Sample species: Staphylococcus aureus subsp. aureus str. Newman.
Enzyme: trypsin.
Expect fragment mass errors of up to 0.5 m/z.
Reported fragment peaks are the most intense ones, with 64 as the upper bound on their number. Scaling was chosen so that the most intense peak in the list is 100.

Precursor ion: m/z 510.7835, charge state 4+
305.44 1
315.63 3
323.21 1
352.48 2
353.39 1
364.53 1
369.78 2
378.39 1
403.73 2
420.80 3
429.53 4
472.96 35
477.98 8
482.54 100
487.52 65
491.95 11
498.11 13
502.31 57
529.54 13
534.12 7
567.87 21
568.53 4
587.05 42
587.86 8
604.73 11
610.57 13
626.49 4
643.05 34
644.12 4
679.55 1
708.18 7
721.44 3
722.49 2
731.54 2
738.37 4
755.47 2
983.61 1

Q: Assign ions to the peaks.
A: 472.96: y9^2; 315.63: y9^3; 529.54: y10^2 +I; 587.05: y11^2 +D; 429.53: y12^3 +I; 708.18: y13^2 +E; 534.12: y15^3 +GK; 567.87: y16^3 +T; 610.57: y17^3 +Q; 643.05: y18^3 +P; 498.11: b5; 626.49: b6 +K; 755.47: b7 +E; 983.61: b9 +ID; 738.37: b7-17

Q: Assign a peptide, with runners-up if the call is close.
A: NPQTGKEIDIPASKVPAFK (confidence 0.99)

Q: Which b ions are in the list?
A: b5, b6, b7 and b9.

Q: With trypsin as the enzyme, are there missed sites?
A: Cleavage was missed after K6 and K14, for a total of 2.